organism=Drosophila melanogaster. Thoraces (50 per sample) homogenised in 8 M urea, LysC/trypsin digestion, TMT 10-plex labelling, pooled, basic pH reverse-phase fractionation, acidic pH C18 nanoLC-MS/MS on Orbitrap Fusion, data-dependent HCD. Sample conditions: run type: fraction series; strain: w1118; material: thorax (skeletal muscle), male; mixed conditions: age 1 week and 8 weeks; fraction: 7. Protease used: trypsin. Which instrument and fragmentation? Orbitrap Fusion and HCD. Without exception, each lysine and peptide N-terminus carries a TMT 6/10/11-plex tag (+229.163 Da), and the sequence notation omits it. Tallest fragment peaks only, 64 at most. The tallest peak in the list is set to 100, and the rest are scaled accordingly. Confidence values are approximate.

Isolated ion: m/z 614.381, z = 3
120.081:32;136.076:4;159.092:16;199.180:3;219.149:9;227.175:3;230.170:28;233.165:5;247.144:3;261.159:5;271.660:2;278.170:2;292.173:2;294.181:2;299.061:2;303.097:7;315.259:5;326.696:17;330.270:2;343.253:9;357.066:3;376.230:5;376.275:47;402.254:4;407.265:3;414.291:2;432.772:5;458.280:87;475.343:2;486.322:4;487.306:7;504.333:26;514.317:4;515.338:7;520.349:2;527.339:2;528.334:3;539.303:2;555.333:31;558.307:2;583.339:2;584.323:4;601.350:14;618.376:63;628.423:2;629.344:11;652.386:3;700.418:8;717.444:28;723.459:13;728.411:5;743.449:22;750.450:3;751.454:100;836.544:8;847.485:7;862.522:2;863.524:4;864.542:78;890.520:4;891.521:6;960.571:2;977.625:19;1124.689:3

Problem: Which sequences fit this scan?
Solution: IDPPVIIFVNQK
Chance of being right: 99%

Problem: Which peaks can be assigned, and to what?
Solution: b5 751.454; b2 458.280; b6 864.542; y3 618.376; y1 376.275; F immonium 120.081; b3 555.333; y4 717.444; cleaved tag 230.170; y2 504.333; b7 977.625; y3-17 601.350; a5 723.459; b1 343.253; int(FV-28) 219.149; a6 836.544; y4-17 700.418; y5-17 847.485; y2-17 487.306; a1 315.259; int(IF) 261.159; int(IF-28) 233.165; y2-18 486.322; int(II-28) 199.180; int(FV) 247.144; b8 1124.689; int(PPVI) 407.265; int(II) 227.175; b4 652.386; y6-17 960.571; int(PPVII) 520.349; int(PPV) 294.181; a3 527.339

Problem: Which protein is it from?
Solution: Probable ATP-dependent RNA helicase DDX23 (Dmel\CG10333, Q9VJ74), residues 665 to 676 (other genes whose proteins hold it: 1).